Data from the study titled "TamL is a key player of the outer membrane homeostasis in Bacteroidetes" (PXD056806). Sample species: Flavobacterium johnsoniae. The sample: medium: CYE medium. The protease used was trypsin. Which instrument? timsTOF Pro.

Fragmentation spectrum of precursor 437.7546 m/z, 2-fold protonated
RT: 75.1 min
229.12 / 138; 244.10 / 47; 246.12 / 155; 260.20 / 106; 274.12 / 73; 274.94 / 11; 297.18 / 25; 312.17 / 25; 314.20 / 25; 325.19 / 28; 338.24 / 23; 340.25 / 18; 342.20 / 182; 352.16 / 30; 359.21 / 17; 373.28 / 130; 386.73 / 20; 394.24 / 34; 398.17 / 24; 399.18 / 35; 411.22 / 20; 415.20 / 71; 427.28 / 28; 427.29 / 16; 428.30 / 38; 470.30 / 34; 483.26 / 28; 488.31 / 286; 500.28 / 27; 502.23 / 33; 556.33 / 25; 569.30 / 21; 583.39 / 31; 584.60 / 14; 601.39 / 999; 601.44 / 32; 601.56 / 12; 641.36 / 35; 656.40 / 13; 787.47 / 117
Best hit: SWIDLLK
Conf.: 99%
Elemental formula: C42H67N9O11 | Calculated mass: 873.4960 Da | Share of listed intensity explained: 75% | Bond coverage: 5 of 6 | Measured neutral mass: 873.495 Da
Peak assignments:
260.20 y2
373.28 y3
488.31 y4
601.39 y5
787.47 y6
394.24 y6++
274.12 b2
502.23 b4
470.30 y4-H2O
583.39 y5-H2O
246.12 a2
359.21 a3
342.20 internal IDL
415.20 internal WID